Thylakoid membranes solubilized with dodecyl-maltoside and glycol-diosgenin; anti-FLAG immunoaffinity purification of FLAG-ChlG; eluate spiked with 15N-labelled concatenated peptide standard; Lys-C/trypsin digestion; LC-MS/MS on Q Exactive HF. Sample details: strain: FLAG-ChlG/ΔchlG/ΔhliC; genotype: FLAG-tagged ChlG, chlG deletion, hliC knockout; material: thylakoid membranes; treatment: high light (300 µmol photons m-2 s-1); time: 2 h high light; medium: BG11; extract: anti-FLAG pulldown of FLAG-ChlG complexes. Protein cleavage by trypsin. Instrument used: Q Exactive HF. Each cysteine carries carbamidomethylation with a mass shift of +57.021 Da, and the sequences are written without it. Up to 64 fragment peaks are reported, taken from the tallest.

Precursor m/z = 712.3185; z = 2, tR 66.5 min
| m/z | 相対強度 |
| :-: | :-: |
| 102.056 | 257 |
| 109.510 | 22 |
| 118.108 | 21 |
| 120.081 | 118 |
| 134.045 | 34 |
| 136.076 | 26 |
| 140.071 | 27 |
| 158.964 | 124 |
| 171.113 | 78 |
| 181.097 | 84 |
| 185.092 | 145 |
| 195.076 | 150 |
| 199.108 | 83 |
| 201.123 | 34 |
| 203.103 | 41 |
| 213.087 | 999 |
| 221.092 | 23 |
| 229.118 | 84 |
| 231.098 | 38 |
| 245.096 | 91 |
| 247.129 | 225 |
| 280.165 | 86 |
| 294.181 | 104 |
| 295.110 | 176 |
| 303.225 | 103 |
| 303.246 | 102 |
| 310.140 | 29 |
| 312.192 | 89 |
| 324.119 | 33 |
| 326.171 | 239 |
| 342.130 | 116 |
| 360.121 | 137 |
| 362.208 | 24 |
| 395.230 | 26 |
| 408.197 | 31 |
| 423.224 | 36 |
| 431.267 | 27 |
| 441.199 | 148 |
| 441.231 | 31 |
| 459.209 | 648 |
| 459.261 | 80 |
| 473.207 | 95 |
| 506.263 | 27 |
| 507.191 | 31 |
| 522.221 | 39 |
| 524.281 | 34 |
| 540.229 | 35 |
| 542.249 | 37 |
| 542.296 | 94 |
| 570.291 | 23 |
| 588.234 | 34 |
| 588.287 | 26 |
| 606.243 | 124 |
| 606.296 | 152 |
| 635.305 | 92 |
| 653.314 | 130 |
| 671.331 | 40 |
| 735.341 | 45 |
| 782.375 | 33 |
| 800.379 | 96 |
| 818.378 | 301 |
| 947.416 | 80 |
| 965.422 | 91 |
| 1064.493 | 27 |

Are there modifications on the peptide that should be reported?
Yes. Modification list: oxidation on M8.

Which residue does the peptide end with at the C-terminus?
Aspartate, written D.

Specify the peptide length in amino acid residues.
It has 12 residues.

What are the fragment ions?
* 213.087 = b2-H2O
* 459.209 = y4
* 818.378 = b7
* 102.056 = a1
* 326.171 = internal PDL
* 247.129 = y2
* 295.110 = internal FM[Oxidation]
* 606.296 = internal PTLFM[Oxidation]
* 441.199 = y4-H2O
* 360.121 = internal M[Oxidation]PD
* 653.314 = b6-H2O
* 606.243 = y5
* 120.081 = immonium F
* 342.130 = b3-H2O
* 294.181 = internal PTL-H2O
* 800.379 = b7-H2O
* 473.207 = internal M[Oxidation]PDL
* 965.422 = b8
* 245.096 = internal M[Oxidation]P
* 312.192 = internal PTL
* 181.097 = internal PT-H2O
* 229.118 = y2-H2O
* 199.108 = internal PT
* 459.261 = internal PTLF
* 947.416 = b8-H2O
* 171.113 = internal PT-CO
* 203.103 = a2
* 671.331 = b6
* 231.098 = b2
* 542.249 = y5-CH4SO
* 540.229 = b5-H2O
* 588.234 = y5-H2O
* 134.045 = y1
* 408.197 = internal LFM[Oxidation]
* 507.191 = internal FM[Oxidation]PD
* 441.231 = internal EPTL
* 1064.493 = y9
* 362.208 = internal TLF

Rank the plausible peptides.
{"ETEPTLFM[Oxidation]PDLD": "99%"}